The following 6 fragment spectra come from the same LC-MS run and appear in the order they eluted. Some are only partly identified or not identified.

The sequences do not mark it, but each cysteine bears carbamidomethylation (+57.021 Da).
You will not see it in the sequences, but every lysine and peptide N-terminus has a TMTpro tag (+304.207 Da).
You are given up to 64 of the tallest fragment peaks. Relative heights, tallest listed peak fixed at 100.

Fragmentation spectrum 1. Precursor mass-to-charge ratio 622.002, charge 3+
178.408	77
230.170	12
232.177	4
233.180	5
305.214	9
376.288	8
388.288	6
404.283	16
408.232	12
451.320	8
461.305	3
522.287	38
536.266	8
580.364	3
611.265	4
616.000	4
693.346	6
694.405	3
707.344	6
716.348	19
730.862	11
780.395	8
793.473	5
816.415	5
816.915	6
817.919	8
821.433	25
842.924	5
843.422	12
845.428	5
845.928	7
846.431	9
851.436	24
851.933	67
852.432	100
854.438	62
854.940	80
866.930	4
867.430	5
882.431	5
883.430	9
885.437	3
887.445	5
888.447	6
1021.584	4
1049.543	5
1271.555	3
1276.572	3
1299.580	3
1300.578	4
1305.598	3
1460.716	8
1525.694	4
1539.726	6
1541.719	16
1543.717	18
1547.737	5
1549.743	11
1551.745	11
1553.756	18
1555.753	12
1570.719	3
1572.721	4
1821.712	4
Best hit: VGGTSDVEVNEK with a sodium ion in place of a proton (+21.982 Da); the site is not settled
Match confidence: 0.90
Other candidates: none
Annotation:
305.214 cleaved tag
376.288 a1
404.283 b1
451.320 y1
461.305 b2
522.287 y6++
580.364 y2
616.000 parent-H2O+++
693.346 y10-H2O++
694.405 y3
730.862 y11++
793.473 y4
821.433 b6
1460.716 y11

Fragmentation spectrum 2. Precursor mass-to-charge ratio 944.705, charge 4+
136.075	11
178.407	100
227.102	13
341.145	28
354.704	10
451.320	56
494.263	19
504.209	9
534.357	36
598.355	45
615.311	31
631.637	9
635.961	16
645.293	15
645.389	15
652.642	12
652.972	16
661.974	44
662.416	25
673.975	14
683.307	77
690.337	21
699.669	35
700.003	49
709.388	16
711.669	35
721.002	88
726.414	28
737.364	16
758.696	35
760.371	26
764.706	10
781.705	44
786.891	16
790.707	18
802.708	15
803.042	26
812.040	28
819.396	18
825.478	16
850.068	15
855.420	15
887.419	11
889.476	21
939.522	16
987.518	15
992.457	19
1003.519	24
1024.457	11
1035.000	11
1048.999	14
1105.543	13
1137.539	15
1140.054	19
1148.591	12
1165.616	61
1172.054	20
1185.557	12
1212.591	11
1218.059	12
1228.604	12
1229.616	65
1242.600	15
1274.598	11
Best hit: NARPEDLM(+31.99)NMQHCNLLCLPENYQM(+15.99)K
Match confidence: 0.50
Other candidates: NARPEDLMNM(+31.99)QHCNLLCLPENYQM(+15.99)K 0.40
Annotation, assuming the first:
136.075 immonium Y
341.145 internal PEN
451.320 y1
494.263 b6++
504.209 internal PENY
534.357 y2-CH4SO
598.355 y2
615.311 y7++
645.293 b13+++
662.416 y3-CH4SO
683.307 b14+++
709.388 y3-NH3
721.002 b15+++
726.414 y3
758.696 b16+++
812.040 b17+++
825.478 y4-CH4SO
887.419 b12++
889.476 y4
939.522 y5-CH4SO
987.518 b6
1003.519 y5
1024.457 b14++
1137.539 b16++
1165.616 y7-CH4SO
1212.591 y7-NH3
1229.616 y7

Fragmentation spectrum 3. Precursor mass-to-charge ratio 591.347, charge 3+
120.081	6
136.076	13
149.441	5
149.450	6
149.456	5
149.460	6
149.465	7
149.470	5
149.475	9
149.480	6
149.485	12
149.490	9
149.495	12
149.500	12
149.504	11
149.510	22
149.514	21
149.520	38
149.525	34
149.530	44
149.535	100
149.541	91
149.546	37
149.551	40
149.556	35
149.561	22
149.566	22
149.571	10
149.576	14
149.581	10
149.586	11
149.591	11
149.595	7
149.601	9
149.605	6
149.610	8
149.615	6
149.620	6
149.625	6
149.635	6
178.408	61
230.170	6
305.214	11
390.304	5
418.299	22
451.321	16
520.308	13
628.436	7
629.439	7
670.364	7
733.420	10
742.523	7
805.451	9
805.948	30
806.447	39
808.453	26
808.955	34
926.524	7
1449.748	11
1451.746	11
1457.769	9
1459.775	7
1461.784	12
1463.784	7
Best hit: no peptide assigned

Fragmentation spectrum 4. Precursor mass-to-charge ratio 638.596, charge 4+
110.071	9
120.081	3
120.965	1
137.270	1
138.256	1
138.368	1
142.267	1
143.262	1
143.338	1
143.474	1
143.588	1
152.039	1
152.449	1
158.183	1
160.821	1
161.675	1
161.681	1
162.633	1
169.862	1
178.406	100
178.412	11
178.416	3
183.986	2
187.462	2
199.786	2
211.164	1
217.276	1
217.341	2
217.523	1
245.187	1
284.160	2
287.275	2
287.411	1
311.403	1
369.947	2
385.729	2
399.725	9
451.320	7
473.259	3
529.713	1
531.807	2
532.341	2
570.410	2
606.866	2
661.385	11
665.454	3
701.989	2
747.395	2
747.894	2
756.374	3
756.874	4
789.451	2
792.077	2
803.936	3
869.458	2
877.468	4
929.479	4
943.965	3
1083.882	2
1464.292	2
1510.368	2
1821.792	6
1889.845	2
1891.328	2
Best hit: LNEHFLNTTDFLDTIK + a sodium ion in place of a proton (+21.982 Da) (site open)
Match confidence: 0.90
Other candidates: none
Annotation:
110.071 immonium H
120.081 immonium F
399.725 b4++
451.320 y1
473.259 b5++
532.341 b2
661.385 b3
665.454 y3
747.395 y10++
747.894 y10++ iso1
756.374 b10++
756.874 b10++ iso1
803.936 y11++
877.468 y12++
943.965 b13++

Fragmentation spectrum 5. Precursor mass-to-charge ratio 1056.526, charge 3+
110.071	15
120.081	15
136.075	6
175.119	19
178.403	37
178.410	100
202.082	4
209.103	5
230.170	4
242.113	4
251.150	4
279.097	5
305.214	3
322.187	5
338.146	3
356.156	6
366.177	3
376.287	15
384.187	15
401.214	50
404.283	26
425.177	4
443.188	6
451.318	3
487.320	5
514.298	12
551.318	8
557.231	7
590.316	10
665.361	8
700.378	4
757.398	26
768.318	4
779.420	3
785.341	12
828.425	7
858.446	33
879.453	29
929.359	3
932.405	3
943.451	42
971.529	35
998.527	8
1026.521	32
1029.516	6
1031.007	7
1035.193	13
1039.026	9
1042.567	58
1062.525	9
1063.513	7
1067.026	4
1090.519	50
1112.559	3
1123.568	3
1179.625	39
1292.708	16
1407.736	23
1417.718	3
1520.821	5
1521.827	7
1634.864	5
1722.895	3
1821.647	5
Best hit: VM(+15.99)GGYDFPGSNSNIDLHALTGWIPER via the M+1 peak
Match confidence: 0.99
Other candidates: none
Formula: C135[13C]7H213N35[15N]2O43S
Backbone bonds with an ion: 19 of 25
Stretches of unproven order: P8-S12, P24-E25
Annotation:
110.071 immonium H
120.081 immonium F
136.075 immonium Y
175.119 y1
202.082 internal SN
209.103 internal HA
242.113 internal PGS
251.150 internal LH
279.097 internal YD
305.214 cleaved tag
322.187 internal LHA
356.156 internal PGSN
366.177 internal DLH
376.287 a1
384.187 y3-NH3
401.214 y3
404.283 b1
443.188 internal PGSNS
487.320 b2-CH4SO
514.298 y4
551.318 b2
557.231 internal PGSNSN
590.316 y10++
665.361 b4
700.378 y5
757.398 y6
828.425 b5
858.446 y7
879.453 b6-CH4SO
943.451 b6
971.529 y8
1026.521 b7-CH4SO
1039.026 y19++
1042.567 y9
1062.525 a7
1090.519 b7
1112.559 y20++
1123.568 b8-CH4SO
1179.625 y10
1292.708 y11
1407.736 y12
1520.821 y13
1521.827 y13 iso1
1634.864 y14

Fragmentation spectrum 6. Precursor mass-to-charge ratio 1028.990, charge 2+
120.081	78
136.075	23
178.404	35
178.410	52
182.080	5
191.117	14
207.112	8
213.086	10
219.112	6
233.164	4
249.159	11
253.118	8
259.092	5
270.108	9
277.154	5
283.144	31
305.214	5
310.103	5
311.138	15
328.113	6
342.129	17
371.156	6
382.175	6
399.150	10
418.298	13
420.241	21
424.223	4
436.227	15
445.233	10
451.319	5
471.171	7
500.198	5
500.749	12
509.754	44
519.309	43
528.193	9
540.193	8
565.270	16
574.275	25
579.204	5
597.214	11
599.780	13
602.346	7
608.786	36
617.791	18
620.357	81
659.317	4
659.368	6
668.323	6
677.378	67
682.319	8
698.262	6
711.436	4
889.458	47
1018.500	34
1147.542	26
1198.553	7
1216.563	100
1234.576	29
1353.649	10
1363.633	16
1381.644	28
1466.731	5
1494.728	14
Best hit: DVTGPDEESFLYFAY
Match confidence: 0.99
Other candidates: none
Formula: C90[13C]7H134N16[15N]2O31
Backbone bonds with an ion: 12 of 14
Stretches of unproven order: P5-D6, Y12-F13
Annotation:
120.081 immonium F
136.075 immonium Y
182.080 y1
191.117 internal FA-CO
213.086 internal PD
219.112 internal FA
249.159 internal LY-CO
253.118 y2
259.092 internal EE
270.108 internal GPD
277.154 internal LY
283.144 internal YF-CO
305.214 cleaved tag
311.138 internal YF
342.129 internal PDE
371.156 internal TGPD
382.175 y3-H2O
399.150 internal GPDE
420.241 b1
424.223 internal FLY
471.171 internal PDEE
519.309 b2
602.346 b3-H2O
620.357 b3
659.368 b4-H2O
677.378 b4
889.458 b6
1018.500 b7
1147.542 b8
1216.563 b9-H2O
1234.576 b9
1353.649 a10
1363.633 b10-H2O
1381.644 b10
1466.731 a11
1494.728 b11

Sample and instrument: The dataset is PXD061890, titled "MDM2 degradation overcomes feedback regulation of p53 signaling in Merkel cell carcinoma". Sample source (organism): Homo sapiens. Enzymatic digestion was performed using trypsin. MS instrument: Orbitrap Fusion Lumos | fragmentation: HCD.